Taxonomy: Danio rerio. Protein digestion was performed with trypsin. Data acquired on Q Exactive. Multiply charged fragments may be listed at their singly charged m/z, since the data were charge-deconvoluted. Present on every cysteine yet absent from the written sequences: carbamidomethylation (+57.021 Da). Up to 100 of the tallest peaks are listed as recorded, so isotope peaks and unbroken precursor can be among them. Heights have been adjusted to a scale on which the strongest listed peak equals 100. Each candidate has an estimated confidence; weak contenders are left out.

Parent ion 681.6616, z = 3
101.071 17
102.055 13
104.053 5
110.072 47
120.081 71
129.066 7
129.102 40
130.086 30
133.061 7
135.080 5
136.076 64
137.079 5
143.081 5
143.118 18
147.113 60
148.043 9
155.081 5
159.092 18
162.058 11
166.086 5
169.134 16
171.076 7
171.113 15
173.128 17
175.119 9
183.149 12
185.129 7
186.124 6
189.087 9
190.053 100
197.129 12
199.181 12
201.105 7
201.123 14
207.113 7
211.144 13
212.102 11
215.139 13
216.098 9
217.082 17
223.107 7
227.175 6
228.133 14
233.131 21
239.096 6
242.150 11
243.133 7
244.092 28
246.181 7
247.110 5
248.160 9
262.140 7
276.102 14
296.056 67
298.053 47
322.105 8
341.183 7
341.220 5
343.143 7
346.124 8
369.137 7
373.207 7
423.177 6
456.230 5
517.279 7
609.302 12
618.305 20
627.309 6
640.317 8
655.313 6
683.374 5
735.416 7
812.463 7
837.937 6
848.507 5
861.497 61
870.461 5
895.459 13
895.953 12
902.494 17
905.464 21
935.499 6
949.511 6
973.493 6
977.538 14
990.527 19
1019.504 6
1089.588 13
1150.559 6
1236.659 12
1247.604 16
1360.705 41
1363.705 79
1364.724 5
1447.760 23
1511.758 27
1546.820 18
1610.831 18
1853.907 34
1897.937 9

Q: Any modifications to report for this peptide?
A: Yes (acetylation on the N-terminus, oxidation on M1 and oxidation on M5).

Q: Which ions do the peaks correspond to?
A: 101.071 imm. Q; 102.055 imm. E; 104.053 imm. M; 120.081 imm. F; 129.102 y(1)-H2O+; 130.086 y(1)-NH3+; 147.113 y(1)+; 162.058 a(1)+; 190.053 b(1)+; 197.129 y(3)++; 246.181 y(2)+; 369.137 b(3)-CH4SO+; 861.497 y(7)+; 973.493 y(8)-NH3+; 990.527 y(8)+; 1089.588 y(9)+; 1236.659 y(10)+; 1447.760 y(12)-CH4SO+; 1511.758 y(12)+; 1610.831 y(13)+; 1853.907 y(15)+

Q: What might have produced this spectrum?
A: {"[Acetyl]-M[Oxidation]DQVM[Oxidation]QFVEPSRQFVK": 0.99}